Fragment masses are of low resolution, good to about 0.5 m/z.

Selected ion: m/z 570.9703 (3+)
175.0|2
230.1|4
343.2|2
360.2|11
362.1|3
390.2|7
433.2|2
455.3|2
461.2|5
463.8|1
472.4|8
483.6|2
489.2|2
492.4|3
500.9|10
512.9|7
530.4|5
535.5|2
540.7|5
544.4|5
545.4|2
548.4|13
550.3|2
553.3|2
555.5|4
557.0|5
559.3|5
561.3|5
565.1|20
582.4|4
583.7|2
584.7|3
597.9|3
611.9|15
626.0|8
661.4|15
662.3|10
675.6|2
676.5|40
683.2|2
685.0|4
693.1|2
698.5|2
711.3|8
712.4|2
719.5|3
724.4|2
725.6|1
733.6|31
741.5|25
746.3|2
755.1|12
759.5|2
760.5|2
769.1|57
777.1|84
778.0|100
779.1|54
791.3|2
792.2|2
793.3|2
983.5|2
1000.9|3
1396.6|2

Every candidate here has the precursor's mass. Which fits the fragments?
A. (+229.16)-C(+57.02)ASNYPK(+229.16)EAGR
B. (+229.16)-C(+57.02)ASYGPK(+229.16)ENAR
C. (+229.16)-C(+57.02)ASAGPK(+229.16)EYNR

Result: B, (+229.16)-C(+57.02)ASYGPK(+229.16)ENAR. Looking at matched b and y ions, we get 9 for A, 17 for B and 9 for C.

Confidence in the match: 99%
Fragment annotation: 769.1 b10++ | 676.5 b8++ | 733.6 b9++ | 565.1 prec-H2O+++ | 611.9 b7++ | 661.4 y10++ | 548.4 b3+ | 360.2 y3+ | 500.9 y7++ | 626.0 y9++ | 472.4 y6++ | 711.3 b4+ | 390.2 b1+ | 461.2 b2+ | 582.4 y8++ | 362.1 a1+ | 489.2 y4+ | 712.4 b4+ isotope